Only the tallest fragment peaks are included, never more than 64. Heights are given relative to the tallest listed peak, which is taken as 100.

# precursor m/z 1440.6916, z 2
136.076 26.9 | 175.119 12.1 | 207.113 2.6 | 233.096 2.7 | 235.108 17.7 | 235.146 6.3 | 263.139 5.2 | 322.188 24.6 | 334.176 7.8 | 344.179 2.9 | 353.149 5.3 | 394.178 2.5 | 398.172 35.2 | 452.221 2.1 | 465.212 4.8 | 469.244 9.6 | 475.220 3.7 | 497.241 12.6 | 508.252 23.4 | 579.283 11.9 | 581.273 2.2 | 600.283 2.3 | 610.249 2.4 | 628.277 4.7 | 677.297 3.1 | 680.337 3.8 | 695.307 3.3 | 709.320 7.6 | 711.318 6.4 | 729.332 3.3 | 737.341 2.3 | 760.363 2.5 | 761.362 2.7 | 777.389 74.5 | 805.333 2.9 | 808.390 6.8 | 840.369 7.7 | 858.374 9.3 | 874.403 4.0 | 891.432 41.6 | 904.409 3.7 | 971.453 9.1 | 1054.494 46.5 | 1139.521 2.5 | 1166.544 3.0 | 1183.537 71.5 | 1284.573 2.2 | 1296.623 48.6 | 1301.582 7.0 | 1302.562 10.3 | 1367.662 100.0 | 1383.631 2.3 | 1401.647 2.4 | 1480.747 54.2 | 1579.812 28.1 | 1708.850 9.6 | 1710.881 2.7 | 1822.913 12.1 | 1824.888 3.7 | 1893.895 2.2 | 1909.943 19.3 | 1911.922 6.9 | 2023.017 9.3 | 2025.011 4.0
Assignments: {"175.119": "y1 +R", "322.188": "y2 +F", "508.252": "y4 +GE", "579.283": "y5 +A", "680.337": "y6 +T", "777.389": "y7 +P", "891.432": "y8 +N", "1054.494": "y9 +Y", "1183.537": "y10 +E", "1296.623": "y11 +L", "1367.662": "y12 +A", "1480.747": "y13 +I", "1579.812": "y14 +V", "1708.850": "y15 +E", "1822.913": "y16 +N", "1909.943": "y17 +S", "2023.017": "y18 +L", "235.108": "b2 +YA", "398.172": "b3 +Y", "497.241": "b4 +V", "628.277": "b5 +M", "729.332": "b6 +T", "858.374": "b7 +E", "971.453": "b8 +L", "1301.582": "b11 +SNE", "760.363": "y7-NH3", "874.403": "y8-NH3", "711.318": "b6-H2O", "207.113": "a2", "469.244": "a4", "600.283": "a5", "233.096": "internal-MT", "235.146": "internal-YV-CO", "263.139": "internal-YV", "334.176": "internal-AYV", "344.179": "internal-TEL", "394.178": "internal-YVM", "475.220": "internal-MTEL", "136.076": "imm(Y)"}
Call: YAYVMTELSNEVIALEYNPTAGEFR (prob. 99%)
Mods: none
Chemical formula: C130H194N30O42S
Precursor mass error: -0.0 ppm
Organism: Bacillus subtilis

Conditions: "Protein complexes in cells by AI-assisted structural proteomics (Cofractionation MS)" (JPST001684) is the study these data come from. The specimen is from Bacillus subtilis subsp. subtilis str. 168. Conditions of this sample: strain: 168. Digested with trypsin. Which instrument? Q Exactive.